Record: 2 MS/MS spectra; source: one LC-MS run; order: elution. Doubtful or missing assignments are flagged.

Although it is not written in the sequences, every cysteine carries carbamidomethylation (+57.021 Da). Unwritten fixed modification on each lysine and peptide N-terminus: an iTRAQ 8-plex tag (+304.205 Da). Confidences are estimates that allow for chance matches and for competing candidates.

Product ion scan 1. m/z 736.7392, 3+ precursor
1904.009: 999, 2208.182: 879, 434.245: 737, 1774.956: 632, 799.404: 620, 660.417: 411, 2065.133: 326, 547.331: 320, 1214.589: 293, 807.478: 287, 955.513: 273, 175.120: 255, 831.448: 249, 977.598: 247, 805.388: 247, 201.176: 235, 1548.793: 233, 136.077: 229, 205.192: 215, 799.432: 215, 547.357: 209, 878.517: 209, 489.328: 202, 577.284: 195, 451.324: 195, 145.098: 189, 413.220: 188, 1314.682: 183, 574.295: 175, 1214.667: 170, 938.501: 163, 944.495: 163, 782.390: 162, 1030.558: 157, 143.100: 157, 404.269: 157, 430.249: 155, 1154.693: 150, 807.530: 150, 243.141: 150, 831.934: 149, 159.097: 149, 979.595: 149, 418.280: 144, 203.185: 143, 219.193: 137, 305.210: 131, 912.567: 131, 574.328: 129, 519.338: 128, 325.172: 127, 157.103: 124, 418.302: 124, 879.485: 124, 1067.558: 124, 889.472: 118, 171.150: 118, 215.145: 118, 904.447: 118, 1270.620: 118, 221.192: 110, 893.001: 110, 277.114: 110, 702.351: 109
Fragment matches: 175.120 is y1, 305.210 is intact tag, 413.220 is y4-NH3, 430.249 is y4, 519.338 is a2, 547.331 is b2, 574.295 is y6, 660.417 is b3, 702.351 is y7, 782.390 is y8-NH3, 799.404 is y8, 807.478 is b4, 831.448 is y15^2, 878.517 is b5, 879.485 is y16-NH3^2, 938.501 is b14^2, 955.513 is y9, 977.598 is b6, 1214.589 is y11-NH3, 1548.793 is y14, 1774.956 is y16
Likeliest peptide: ELLFAVFERPQGSPASR (confidence 99%)
Elemental formula: C93[13C]7H158N27[15N]O28
Share of listed intensity explained: 37%
Backbone bonds with an ion: 13 of 16
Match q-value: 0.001
Taxon: Felis catus

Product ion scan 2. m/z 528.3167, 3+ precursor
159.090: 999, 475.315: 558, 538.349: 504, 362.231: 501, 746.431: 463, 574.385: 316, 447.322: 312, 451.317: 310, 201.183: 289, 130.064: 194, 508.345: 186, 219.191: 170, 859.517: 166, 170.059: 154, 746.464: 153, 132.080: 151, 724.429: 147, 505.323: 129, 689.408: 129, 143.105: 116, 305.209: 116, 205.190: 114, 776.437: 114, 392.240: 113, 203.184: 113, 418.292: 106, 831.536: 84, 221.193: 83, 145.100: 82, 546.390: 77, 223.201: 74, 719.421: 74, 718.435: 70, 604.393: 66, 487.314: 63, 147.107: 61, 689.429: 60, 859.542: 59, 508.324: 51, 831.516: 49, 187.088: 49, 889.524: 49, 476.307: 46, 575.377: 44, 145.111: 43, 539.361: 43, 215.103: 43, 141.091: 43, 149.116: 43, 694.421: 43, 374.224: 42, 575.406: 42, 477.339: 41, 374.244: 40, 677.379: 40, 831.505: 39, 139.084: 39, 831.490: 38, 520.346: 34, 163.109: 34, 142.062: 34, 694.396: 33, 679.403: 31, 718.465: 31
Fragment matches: nothing assigned
Likeliest peptide: no confident match

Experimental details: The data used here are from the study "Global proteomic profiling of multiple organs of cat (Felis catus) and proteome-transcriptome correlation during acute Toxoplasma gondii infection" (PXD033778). Material from Felis catus was analysed. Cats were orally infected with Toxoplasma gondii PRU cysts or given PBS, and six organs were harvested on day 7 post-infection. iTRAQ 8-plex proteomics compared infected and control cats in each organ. Experimental condition: time: 7 days post-infection. Proteins were cut into peptides with trypsin. Instrument for these spectra: TripleTOF 5600.